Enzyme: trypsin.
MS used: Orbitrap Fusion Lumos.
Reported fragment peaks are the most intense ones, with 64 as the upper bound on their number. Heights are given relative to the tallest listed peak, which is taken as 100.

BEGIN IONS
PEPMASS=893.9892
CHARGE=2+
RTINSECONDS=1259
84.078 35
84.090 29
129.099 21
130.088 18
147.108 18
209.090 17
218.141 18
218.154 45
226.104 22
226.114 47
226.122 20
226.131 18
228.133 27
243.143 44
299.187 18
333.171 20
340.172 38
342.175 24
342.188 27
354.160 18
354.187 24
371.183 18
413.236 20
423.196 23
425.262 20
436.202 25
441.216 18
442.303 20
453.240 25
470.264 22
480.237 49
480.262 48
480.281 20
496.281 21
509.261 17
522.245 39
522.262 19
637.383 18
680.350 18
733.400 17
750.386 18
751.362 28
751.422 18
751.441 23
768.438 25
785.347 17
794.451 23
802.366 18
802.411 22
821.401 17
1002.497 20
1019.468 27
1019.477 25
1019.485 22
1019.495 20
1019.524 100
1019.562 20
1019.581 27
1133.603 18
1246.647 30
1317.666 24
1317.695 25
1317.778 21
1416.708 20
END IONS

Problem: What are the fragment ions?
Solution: y9 1019.524, y4 480.237, y2 218.154, b2 243.143, imm. K-NH3 84.078, y11 1246.647, b4-NH3 453.240, b7 768.438, y12 1317.666, int(NQV) 342.175, b3-NH3 354.187, b4 470.264, y1-H2O 129.099, y9-NH3 1002.497, b2-NH3 226.122, y13 1416.708, y3 333.171, b7-NH3 751.422, y10 1133.603, y1-NH3 130.088, y1 147.108, b6-NH3 637.383, y6 680.350, y15-NH3++ 821.401

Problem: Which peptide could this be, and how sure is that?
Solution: KNQVALNPQNTVFDAK (confident, 99%)

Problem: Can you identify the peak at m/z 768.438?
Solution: m/z 768.438 is identified as b7, representing the first 7 residues (KNQVALN), charge 1+.

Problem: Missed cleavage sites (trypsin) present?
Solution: 1 skipped, after K1.

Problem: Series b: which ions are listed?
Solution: b2, b4 and b7.